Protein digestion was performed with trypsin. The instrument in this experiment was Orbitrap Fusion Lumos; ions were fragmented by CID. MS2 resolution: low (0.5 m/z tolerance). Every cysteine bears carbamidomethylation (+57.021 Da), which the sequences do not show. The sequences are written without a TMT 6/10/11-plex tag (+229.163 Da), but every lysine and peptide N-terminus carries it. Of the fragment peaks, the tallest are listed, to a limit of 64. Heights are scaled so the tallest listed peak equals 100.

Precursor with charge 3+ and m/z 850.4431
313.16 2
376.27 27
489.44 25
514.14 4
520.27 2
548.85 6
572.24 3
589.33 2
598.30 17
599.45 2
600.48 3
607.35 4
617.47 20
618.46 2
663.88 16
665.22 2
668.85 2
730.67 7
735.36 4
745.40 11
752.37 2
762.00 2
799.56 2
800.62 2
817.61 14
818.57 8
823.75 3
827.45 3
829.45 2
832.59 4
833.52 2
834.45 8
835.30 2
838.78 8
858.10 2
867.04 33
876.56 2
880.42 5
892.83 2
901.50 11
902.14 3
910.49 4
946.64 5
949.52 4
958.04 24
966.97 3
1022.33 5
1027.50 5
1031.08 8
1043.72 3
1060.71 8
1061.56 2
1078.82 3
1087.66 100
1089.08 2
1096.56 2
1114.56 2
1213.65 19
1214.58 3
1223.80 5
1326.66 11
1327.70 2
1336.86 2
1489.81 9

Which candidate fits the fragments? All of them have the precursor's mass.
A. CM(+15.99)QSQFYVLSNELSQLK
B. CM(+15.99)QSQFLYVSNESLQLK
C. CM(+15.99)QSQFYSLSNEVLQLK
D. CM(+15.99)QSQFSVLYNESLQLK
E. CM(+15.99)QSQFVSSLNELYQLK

The answer is CM(+15.99)QSQFSVLYNESLQLK, option D. Count the b and y ions that match: 13 for A, 14 for B, 11 for C, 20 for D and 13 for E.

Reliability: near certain
Marked peaks: y1 376.27; y2 489.44; y3 617.47; y4 730.67; y5 817.61; y6 946.64; y7 1060.71; y8 1223.80; y9 1336.86; b3 665.22; b4 752.37; b5 880.42; b6 1027.50; b7 1114.56; b8 1213.65; b8²⁺ 607.35; b9 1326.66; b9²⁺ 663.88; b10 1489.81; b10²⁺ 745.40; b12²⁺ 867.04; b13²⁺ 910.49; b14²⁺ 966.97; b15²⁺ 1031.08; b16²⁺ 1087.66; y3-NH3 600.48; y7-NH3 1043.72; b4-NH3 735.36; b7-H2O 1096.56; b8-H2O²⁺ 598.30; b12-H2O²⁺ 858.10; b13-H2O²⁺ 901.50; b14-H2O²⁺ 958.04; y3 M+1 618.46; y5 M+1 818.57; y7 M+1 1061.56; b8 M+1 1214.58; b9 M+1 1327.70